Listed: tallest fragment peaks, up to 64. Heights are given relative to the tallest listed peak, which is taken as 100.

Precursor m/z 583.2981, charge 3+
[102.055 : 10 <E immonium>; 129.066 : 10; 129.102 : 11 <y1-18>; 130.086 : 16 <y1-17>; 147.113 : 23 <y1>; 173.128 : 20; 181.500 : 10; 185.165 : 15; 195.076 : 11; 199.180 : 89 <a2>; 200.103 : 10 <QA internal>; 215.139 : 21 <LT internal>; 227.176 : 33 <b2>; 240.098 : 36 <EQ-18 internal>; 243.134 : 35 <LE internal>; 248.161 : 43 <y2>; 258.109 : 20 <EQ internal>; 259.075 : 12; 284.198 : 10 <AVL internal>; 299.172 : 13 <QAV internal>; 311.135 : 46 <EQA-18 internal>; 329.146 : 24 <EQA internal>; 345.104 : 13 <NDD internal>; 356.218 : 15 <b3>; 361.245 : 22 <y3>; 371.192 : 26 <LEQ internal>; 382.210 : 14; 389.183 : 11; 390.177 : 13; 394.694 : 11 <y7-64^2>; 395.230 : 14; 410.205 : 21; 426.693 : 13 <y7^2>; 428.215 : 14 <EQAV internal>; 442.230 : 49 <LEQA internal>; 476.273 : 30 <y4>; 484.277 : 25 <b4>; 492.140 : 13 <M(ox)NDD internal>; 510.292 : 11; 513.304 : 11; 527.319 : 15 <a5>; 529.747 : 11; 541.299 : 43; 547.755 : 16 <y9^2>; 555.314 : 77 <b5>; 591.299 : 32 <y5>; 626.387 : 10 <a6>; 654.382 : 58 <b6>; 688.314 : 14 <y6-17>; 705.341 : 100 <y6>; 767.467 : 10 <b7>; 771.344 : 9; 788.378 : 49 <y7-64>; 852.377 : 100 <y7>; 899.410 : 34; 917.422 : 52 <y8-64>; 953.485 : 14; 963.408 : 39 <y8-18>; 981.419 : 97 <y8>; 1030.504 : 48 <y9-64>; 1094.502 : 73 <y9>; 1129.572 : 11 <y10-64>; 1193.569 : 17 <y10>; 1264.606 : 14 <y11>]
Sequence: ILEQAVLEM(ox)NDDLTK (0.99)
Formula: C74H126N18O28S
Calculated monoisotopic mass: 1746.8710 Da
Error: +0.9 ppm
Matched intensity: 84%
Bond coverage: 13 of 14
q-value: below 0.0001
Neutral mass: 1746.872 Da

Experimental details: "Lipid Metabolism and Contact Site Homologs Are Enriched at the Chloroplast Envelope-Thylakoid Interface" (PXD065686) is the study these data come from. Taxonomy: Lathyrus oleraceus. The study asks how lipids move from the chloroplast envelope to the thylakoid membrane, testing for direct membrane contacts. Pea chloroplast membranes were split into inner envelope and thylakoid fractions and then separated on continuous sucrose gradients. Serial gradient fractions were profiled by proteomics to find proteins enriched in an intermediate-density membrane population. Peptides were produced with trypsin as the protease. Acquisition instrument: Orbitrap Eclipse.